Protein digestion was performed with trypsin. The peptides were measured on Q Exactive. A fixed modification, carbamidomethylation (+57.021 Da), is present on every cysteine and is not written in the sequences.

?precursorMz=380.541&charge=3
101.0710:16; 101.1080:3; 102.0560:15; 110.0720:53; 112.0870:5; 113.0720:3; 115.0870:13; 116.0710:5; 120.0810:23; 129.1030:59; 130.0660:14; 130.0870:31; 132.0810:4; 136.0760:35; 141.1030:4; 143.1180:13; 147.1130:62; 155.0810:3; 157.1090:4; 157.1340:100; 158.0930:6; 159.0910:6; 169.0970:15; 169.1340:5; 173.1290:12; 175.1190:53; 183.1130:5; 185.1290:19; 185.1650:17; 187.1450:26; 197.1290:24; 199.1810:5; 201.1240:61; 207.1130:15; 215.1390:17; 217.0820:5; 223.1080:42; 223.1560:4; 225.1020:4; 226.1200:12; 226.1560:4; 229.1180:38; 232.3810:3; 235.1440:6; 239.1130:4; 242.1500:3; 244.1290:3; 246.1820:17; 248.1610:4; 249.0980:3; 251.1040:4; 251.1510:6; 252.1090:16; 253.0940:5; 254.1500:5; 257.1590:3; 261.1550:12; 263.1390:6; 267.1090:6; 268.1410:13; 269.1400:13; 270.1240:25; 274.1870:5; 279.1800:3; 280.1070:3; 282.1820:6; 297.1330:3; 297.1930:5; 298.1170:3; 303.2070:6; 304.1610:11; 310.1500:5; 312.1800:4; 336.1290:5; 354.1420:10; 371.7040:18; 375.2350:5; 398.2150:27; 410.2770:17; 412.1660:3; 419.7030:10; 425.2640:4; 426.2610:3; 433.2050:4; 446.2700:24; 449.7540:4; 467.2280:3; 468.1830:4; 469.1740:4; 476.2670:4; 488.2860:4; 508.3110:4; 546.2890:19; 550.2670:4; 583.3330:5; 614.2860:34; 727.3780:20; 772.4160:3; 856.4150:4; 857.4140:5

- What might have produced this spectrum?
  ALVEISEHNK
ID confidence: 99%

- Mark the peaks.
  y1+ at 147.1130 | y2+ at 261.1550 | y3+ at 398.2150 | y5+ at 614.2860 | y6+ at 727.3780 | y7+ at 856.4150 | b2+ at 185.1290 | y1-H2O+ at 129.1030 | y1-NH3+ at 130.0870 | y2-NH3+ at 244.1290 | y7-H2O++ at 419.7030 | b5-H2O+ at 508.3110 | a2+ at 157.1340 | internal-SEH-H2O at 336.1290 | internal-SEH at 354.1420 | internal-ISEH at 467.2280 | internal-SEHN at 468.1830 | immonium K at 101.1080 | immonium E at 102.0560 | immonium H at 110.0720

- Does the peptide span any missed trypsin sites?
  No.

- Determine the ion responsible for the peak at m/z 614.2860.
  That's y5+ at m/z 614.2860, in other words the last 5 residues (SEHNK), charge 1+.

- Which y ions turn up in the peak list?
  y1, y2, y3, y5, y6 and y7.

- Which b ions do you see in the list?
  b2.